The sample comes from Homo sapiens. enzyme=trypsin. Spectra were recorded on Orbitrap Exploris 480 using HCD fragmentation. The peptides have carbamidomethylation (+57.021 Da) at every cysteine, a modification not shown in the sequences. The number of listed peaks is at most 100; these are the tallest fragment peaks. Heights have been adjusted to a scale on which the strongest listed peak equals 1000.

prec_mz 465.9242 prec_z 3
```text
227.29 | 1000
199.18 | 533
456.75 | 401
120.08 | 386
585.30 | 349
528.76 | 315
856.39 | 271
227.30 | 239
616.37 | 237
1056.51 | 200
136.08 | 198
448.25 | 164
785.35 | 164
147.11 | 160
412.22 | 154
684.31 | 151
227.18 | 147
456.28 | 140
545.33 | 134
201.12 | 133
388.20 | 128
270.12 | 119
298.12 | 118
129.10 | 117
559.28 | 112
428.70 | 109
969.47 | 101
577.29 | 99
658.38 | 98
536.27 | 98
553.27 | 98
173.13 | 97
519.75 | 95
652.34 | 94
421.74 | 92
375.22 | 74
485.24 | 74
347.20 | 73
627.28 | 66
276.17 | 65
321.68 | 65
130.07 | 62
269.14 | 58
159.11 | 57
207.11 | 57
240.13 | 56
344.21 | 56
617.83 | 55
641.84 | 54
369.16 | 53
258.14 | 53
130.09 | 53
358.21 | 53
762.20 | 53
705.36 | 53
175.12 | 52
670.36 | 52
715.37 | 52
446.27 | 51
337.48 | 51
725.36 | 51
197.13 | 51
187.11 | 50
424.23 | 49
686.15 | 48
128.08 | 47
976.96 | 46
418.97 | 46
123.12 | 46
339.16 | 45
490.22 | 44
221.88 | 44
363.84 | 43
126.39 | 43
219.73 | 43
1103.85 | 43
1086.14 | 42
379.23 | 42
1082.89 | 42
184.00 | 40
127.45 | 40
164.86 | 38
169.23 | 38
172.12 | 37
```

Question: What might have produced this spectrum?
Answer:
1. LLLSLHWDWGR: 98%

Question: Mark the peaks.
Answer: a(2) 199.18; y(9)(2+) 585.30; y(8)(2+) 528.76; y(6) 856.39; y(8) 1056.51; b(2) 227.18; y(6)(2+) 428.70; y(7) 969.47; y(8)-18(2+) 519.75; y(7)(2+) 485.24; y(10)(2+) 641.84; y(1) 175.12

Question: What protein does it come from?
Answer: Putative uncharacterized protein FLJ26174 (Q6ZPA2), residues 55 to 65.

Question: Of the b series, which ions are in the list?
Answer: b2.

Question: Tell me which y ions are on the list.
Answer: y1, y6, y7, y8, y9 and y10.

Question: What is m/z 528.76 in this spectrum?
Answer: At m/z 528.76 the ion is y(8)(2+), which denotes the last 8 residues (SLHWDWGR), charge 2+.